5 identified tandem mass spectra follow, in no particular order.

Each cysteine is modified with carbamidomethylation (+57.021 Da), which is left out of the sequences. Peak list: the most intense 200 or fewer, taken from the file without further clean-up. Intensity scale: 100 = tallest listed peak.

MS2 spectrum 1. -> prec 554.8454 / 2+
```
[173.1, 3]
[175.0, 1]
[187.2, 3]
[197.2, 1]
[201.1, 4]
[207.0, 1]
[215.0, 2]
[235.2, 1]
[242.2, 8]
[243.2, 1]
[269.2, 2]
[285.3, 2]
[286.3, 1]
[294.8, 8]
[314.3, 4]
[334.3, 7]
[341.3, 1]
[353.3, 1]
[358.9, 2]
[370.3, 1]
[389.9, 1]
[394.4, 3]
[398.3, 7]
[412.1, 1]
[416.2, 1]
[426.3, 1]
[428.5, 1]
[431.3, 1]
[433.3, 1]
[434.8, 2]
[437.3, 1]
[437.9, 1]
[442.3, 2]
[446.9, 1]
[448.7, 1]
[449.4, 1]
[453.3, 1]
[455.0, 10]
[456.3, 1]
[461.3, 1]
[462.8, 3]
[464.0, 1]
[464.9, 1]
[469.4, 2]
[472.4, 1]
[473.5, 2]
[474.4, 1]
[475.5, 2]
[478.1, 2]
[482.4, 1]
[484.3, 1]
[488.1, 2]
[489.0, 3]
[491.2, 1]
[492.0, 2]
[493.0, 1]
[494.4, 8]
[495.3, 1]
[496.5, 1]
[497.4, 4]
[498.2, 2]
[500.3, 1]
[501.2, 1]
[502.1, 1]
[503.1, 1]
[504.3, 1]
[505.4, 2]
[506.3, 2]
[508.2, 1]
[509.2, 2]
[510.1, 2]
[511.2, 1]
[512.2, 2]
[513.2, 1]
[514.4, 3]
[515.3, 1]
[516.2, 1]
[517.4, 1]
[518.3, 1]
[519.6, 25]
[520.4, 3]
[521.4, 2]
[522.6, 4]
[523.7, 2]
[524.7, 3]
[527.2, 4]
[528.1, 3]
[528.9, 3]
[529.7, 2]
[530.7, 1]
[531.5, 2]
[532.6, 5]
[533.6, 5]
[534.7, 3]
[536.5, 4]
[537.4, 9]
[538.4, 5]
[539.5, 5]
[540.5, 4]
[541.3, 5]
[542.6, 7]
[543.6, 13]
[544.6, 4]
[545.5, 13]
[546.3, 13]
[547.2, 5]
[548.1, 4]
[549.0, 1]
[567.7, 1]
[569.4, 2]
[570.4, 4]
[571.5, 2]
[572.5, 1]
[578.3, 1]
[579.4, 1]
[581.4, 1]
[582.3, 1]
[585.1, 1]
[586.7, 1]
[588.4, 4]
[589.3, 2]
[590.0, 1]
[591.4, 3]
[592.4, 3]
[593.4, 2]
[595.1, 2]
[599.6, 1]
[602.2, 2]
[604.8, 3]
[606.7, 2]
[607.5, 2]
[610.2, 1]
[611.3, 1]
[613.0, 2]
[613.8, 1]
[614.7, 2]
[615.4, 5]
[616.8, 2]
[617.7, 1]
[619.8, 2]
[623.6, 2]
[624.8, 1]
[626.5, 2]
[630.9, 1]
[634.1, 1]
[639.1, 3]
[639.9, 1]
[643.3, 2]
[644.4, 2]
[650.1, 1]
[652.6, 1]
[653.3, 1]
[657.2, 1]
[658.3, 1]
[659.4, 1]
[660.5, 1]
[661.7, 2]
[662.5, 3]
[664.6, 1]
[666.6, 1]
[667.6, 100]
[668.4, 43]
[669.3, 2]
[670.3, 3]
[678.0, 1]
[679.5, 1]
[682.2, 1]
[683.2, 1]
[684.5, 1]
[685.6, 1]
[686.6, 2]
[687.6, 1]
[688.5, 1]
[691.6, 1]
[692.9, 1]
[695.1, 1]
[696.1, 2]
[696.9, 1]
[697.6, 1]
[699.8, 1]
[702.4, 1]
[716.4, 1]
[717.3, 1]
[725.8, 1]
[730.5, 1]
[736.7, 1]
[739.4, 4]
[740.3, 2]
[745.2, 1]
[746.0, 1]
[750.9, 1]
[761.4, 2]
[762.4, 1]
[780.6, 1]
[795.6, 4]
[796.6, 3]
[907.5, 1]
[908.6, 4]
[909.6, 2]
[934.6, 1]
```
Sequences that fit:
1. TVLKPPQVAR - high, 95%
Peaks accounted for: 201.1 [b2], 314.3 [b3], 442.3 [b4], 455.0 [y8^2], 539.5 [b5], 570.4 [y5], 571.5 [y5 iso1], 667.6 [y6], 668.4 [y6 iso1], 795.6 [y7], 796.6 [y7 iso1], 908.6 [y8], 909.6 [y8 iso1]

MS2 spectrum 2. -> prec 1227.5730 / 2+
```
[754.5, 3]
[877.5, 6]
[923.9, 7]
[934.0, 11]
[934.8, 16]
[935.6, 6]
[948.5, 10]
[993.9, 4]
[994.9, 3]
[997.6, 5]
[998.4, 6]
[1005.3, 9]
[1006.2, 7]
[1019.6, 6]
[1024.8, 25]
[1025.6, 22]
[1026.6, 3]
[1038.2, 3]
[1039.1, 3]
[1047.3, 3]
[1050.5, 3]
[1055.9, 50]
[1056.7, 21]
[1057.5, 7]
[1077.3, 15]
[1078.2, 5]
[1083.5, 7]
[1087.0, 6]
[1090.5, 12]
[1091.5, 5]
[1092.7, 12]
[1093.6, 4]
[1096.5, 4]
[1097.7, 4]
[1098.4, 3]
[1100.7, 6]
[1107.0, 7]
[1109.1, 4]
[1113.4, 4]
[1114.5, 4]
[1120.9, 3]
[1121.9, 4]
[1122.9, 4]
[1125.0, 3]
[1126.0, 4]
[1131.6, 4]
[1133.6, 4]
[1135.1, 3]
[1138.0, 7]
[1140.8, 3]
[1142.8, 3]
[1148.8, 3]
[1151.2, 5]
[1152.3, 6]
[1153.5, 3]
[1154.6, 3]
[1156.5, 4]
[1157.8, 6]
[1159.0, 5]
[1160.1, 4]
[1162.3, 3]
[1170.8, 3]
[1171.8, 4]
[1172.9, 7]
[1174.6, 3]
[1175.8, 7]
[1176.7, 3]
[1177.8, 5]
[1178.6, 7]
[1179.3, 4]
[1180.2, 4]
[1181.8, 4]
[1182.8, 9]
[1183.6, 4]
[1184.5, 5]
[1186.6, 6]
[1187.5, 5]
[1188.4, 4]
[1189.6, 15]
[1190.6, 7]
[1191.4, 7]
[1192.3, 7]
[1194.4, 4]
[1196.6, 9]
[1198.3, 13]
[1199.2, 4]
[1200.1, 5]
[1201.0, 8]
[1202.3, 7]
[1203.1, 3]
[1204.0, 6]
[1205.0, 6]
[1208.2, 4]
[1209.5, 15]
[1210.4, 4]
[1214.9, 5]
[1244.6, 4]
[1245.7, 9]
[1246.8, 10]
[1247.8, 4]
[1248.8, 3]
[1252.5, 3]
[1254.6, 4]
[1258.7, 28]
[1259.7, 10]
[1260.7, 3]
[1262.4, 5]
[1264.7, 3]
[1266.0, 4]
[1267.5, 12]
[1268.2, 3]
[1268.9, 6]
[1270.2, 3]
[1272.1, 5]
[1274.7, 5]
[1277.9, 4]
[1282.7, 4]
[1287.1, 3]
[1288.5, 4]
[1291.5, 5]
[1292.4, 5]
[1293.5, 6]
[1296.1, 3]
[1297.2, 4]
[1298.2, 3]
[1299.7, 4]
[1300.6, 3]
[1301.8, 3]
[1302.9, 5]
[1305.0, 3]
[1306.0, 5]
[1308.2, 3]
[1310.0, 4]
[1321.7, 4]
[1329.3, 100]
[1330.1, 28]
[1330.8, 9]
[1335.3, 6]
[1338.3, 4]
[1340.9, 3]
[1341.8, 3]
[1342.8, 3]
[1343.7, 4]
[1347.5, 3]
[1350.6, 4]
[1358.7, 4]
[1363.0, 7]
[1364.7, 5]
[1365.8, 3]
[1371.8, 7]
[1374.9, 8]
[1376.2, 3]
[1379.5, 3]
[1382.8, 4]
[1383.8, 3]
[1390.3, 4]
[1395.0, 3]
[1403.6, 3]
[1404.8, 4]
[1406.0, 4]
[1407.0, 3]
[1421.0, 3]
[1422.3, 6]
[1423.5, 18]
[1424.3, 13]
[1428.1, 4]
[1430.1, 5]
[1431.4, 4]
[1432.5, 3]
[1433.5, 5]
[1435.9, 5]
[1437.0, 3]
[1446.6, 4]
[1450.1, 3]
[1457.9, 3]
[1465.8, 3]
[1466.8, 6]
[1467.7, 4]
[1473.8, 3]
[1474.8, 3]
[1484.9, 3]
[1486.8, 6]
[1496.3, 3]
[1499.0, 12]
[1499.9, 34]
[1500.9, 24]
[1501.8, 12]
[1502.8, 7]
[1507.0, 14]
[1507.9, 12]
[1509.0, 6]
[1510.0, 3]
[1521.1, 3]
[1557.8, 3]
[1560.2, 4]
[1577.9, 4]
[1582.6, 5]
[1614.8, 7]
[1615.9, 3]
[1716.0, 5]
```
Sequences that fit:
1. SLYDFLTGADLPAAAAGSADGADER - high, 90%
Peaks accounted for: 877.5 [y9], 948.5 [y10], 1019.6 [y11], 1090.5 [y12], 1091.5 [y12 iso1], 1196.6 [b11], 1258.7 [y14], 1259.7 [y14 iso1], 1371.8 [y15], 1435.9 [b14], 1437.0 [b14 iso1], 1486.8 [y16], 1507.0 [b15], 1507.9 [b15 iso1], 1557.8 [y17], 1577.9 [b16]

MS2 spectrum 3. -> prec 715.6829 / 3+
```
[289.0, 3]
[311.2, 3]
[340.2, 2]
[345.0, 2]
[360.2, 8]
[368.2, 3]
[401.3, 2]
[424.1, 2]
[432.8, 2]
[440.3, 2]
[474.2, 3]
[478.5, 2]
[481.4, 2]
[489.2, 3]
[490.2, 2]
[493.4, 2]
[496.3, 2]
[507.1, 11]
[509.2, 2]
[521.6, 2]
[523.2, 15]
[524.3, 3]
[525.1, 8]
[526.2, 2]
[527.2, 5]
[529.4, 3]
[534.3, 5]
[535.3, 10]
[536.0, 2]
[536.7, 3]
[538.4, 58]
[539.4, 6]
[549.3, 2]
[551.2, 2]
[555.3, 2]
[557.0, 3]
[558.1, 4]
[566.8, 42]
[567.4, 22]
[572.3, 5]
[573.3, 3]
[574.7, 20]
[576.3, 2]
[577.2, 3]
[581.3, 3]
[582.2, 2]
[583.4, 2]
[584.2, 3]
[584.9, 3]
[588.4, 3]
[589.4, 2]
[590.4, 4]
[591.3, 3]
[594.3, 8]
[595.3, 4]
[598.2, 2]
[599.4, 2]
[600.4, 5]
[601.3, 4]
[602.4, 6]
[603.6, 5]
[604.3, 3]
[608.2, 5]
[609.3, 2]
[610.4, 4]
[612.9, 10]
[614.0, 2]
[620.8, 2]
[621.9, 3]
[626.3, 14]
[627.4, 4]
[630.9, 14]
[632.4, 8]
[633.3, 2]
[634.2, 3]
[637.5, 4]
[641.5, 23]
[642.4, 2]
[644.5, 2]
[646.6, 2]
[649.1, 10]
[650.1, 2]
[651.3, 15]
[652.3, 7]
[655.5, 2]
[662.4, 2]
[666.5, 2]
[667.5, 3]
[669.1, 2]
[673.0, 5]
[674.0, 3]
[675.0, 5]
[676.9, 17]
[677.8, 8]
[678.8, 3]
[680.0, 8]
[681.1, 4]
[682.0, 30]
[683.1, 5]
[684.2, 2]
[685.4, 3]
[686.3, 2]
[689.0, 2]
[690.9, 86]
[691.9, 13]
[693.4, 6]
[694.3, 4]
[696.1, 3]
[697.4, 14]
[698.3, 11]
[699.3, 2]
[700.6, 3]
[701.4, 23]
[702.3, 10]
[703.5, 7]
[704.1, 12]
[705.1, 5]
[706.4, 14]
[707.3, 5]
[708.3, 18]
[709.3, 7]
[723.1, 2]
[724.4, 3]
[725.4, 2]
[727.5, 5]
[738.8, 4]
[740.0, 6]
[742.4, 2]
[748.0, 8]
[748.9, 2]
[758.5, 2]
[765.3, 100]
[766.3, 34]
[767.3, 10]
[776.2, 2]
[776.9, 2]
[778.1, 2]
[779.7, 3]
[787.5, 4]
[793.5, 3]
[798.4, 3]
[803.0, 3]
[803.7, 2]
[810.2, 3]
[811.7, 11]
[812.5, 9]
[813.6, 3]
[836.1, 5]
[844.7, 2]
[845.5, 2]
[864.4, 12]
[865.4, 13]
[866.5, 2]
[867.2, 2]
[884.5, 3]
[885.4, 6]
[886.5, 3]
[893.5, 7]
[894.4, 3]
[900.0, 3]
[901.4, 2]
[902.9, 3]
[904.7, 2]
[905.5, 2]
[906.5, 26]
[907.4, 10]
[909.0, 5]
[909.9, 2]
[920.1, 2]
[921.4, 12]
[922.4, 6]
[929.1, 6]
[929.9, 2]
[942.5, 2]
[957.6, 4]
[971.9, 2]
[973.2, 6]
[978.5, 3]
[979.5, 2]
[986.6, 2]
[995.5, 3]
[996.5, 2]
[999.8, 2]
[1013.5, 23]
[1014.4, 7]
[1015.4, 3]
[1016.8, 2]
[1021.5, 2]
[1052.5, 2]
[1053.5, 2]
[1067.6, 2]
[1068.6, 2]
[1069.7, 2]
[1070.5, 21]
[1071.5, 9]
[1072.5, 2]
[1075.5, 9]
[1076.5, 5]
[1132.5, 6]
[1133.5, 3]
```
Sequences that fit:
1. LSQKDEPSGAGPGGVGGGAYAGGR - very high, 99%
Peaks accounted for: 360.2 [y4], 523.2 [y5], 524.3 [y5 iso1], 538.4 [y13^2], 566.8 [y14^2], 572.3 [b5], 594.3 [y6], 612.9 [b13^2], 630.9 [y16^2], 641.5 [b14^2], 649.1 [y22^3], 651.3 [y7], 652.3 [y7 iso1], 682.0 [b15-H2O^2], 690.9 [b15^2], 701.4 [b6], 702.3 [b6 iso1], 708.3 [y8], 709.3 [y8 iso1], 765.3 [y9], 766.3 [y9 iso1], 798.4 [b7], 811.7 [b19^2], 864.4 [y10], 885.4 [b8], 886.5 [b8 iso1], 921.4 [y11], 922.4 [y11 iso1], 978.5 [y12], 979.5 [y12 iso1], 1013.5 [b10], 1014.4 [b10 iso1], 1070.5 [b11], 1071.5 [b11 iso1], 1075.5 [y13], 1076.5 [y13 iso1], 1132.5 [y14], 1133.5 [y14 iso1]

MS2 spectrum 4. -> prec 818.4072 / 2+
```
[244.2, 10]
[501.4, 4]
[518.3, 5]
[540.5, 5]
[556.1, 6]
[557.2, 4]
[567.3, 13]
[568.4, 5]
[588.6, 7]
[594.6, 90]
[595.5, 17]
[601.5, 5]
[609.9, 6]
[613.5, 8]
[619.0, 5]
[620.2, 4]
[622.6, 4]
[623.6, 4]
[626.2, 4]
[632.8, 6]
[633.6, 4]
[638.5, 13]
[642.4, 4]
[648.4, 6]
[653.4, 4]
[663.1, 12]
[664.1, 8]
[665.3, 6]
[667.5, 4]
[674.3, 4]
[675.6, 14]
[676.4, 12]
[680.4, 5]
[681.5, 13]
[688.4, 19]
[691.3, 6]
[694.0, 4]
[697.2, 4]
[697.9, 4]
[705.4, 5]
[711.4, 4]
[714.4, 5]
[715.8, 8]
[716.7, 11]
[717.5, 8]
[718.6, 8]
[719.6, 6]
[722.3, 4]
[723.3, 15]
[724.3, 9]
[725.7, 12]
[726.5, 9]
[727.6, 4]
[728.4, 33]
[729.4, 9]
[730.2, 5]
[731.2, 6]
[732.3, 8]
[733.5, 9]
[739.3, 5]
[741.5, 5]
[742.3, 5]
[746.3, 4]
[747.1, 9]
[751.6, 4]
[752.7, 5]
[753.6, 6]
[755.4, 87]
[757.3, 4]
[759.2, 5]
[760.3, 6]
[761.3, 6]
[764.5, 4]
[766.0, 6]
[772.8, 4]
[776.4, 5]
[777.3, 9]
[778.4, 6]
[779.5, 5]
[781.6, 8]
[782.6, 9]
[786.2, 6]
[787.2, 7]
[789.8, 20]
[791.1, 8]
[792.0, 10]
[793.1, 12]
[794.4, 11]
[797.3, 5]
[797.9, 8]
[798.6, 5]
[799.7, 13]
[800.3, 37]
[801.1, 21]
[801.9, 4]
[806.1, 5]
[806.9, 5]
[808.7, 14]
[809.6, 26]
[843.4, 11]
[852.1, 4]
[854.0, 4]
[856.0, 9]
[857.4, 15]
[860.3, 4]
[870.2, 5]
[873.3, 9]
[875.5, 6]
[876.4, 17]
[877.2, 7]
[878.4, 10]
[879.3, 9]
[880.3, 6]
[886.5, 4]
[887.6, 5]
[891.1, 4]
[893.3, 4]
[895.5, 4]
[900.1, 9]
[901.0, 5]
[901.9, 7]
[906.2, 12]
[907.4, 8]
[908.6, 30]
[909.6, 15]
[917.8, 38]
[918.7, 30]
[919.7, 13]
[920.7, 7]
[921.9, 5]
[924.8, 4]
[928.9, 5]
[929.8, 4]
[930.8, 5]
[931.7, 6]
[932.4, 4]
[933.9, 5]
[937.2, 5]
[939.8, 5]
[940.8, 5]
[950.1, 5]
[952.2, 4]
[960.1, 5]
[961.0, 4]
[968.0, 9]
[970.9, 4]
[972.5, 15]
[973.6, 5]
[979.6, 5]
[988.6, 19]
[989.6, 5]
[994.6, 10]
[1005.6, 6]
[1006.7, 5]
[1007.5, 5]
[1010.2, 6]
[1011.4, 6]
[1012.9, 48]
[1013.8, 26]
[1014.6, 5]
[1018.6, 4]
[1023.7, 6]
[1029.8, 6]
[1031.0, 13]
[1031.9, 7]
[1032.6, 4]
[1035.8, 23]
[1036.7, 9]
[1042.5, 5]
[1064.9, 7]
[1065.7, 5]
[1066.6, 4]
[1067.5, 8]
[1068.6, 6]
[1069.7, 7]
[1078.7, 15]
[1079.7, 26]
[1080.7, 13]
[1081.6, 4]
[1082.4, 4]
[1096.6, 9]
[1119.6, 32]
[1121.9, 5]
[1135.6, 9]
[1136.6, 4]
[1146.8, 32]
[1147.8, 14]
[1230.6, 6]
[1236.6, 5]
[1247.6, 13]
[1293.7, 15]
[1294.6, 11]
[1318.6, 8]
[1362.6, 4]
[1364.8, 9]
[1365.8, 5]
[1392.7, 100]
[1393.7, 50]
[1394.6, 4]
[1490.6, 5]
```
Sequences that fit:
1. REEVVDEMFTGVPK - very high, 98%
Peaks accounted for: 244.2 [y2], 501.4 [y5], 613.5 [b5], 648.4 [y6], 711.4 [b6-NH3], 728.4 [b6], 729.4 [b6 iso1], 809.6 [precursor-H2O^2], 857.4 [b7], 908.6 [y8], 909.6 [y8 iso1], 988.6 [b8], 989.6 [b8 iso1], 1135.6 [b9], 1136.6 [b9 iso1], 1236.6 [b10], 1293.7 [b11], 1294.6 [b11 iso1], 1392.7 [b12], 1393.7 [b12 iso1]

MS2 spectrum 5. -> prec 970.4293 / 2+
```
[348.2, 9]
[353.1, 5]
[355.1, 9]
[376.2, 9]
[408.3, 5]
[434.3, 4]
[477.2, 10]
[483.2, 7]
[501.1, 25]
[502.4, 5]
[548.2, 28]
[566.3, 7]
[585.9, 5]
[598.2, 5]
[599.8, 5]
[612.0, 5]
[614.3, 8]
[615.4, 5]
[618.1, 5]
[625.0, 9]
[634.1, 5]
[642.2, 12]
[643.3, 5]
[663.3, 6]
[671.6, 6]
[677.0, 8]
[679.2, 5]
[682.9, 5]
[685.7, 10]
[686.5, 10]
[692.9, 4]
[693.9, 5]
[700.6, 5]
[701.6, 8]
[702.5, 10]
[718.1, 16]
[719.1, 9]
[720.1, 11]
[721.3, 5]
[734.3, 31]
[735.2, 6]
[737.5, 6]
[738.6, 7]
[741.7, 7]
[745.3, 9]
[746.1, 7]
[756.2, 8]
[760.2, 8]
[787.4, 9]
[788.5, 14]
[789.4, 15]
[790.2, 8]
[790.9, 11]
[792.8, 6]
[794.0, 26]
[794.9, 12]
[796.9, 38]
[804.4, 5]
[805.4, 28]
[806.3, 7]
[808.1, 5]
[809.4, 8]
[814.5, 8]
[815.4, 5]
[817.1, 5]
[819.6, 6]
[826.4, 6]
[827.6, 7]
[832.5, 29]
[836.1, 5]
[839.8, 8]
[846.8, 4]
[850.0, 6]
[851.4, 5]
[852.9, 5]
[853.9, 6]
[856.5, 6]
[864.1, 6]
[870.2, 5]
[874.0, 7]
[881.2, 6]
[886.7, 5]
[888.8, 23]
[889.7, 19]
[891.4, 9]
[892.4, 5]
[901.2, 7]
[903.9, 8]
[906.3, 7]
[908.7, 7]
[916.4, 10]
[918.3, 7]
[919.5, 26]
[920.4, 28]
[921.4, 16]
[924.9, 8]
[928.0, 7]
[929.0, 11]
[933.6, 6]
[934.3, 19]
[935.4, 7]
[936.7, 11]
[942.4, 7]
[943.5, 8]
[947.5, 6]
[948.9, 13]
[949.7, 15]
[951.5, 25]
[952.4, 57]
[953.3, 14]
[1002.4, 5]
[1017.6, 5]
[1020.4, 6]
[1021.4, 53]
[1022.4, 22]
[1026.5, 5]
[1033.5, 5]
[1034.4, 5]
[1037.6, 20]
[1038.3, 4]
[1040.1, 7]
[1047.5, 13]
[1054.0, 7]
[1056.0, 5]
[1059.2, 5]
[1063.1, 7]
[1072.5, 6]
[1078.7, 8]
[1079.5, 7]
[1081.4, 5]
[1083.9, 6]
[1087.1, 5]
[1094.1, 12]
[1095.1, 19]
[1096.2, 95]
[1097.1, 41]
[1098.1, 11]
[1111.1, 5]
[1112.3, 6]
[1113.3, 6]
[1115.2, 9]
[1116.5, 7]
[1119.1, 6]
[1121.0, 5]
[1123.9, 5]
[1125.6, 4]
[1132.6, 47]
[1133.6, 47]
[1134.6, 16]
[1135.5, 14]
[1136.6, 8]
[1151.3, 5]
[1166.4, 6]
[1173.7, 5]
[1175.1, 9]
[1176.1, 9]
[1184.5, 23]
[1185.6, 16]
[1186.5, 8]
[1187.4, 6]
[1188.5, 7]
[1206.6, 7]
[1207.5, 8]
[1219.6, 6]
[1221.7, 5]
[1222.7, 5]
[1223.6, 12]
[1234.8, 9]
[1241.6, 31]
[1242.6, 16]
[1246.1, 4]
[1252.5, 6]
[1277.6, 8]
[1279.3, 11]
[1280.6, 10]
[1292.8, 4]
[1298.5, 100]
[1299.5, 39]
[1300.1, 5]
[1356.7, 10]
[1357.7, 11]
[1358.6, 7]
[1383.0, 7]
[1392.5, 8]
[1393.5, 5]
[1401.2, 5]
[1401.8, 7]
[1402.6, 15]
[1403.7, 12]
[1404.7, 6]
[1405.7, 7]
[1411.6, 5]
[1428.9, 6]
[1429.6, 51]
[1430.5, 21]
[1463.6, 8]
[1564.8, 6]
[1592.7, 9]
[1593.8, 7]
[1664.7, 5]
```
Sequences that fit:
1. YLAYMGGYTDAGEATGSGR - very high, 99%
Peaks accounted for: 348.2 [b3], 376.2 [y4], 477.2 [y5], 483.2 [a4], 548.2 [y6], 614.3 [a5], 642.2 [b5], 643.3 [b5 iso1], 734.3 [y8], 735.2 [y8 iso1], 756.2 [b7], 796.9 [y16^2], 805.4 [y9], 806.3 [y9 iso1], 832.5 [y17^2], 891.4 [a8], 919.5 [b8], 920.4 [y10], 921.4 [y10 iso1], 1002.4 [b9-H2O], 1020.4 [b9], 1021.4 [y11], 1022.4 [y11 iso1], 1184.5 [y12], 1185.6 [y12 iso1], 1188.5 [b11-H2O], 1206.6 [b11], 1241.6 [y13], 1242.6 [y13 iso1], 1298.5 [y14], 1299.5 [y14 iso1], 1392.5 [b13], 1393.5 [b13 iso1], 1411.6 [y15-H2O], 1429.6 [y15], 1430.5 [y15 iso1], 1463.6 [b14], 1564.8 [b15], 1592.7 [y16], 1593.8 [y16 iso1]

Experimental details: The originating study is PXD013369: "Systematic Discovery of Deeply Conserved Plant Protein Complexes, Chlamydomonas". Species: Chlamydomonas reinhardtii. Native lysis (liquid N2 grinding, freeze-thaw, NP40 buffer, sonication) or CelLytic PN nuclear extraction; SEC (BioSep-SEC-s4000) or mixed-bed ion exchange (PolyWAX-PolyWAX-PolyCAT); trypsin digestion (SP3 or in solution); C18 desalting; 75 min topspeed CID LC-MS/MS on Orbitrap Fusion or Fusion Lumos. The digestion used trypsin. Fragment masses are of low resolution, good to about 0.5 m/z.